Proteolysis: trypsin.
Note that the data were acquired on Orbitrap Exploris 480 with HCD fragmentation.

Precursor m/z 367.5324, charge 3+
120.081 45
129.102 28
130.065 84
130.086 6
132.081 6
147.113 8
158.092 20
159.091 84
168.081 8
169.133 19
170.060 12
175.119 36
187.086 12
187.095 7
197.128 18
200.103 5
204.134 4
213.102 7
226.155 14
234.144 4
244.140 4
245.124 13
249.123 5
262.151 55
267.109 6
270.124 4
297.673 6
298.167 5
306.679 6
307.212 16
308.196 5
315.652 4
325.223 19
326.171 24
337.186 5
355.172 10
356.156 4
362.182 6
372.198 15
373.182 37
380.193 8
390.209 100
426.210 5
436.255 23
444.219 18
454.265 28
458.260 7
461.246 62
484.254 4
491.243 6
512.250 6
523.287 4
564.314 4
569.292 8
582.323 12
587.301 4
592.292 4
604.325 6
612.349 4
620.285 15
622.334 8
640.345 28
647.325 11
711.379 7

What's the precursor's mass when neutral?
Subtract 1.00728 from the m/z and multiply the result by 3: 1099.575 Da.

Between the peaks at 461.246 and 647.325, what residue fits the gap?
The interval measures 186.079 and matches tryptophan (W), residue mass 186.079.

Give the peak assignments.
{"175.119": "y(1) +R", "262.151": "y(2) +S", "390.209": "y(3) +Q", "461.246": "y(4) +A", "647.325": "y(5) +W", "226.155": "b(2) +KP", "325.223": "b(3) +V", "454.265": "b(4) +E", "640.345": "b(5) +W", "711.379": "b(6) +A", "158.092": "y(1)-NH3", "244.140": "y(2)-H2O", "245.124": "y(2)-NH3", "372.198": "y(3)-H2O", "373.182": "y(3)-NH3", "187.095": "y(3)-NH3^2", "444.219": "y(4)-NH3", "315.652": "y(5)-NH3^2", "307.212": "b(3)-H2O", "308.196": "b(3)-NH3", "436.255": "b(4)-H2O", "622.334": "b(5)-H2O", "612.349": "a(5)", "169.133": "internal PV-CO", "197.128": "internal PV", "200.103": "internal AQ", "326.171": "internal PVE", "512.250": "internal PVEW", "159.091": "imm(W)"}

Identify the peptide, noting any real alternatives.
KPVEWAQSR, 99%

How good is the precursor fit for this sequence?
The error is -1.9 ppm relative to the theoretical m/z of 367.5331.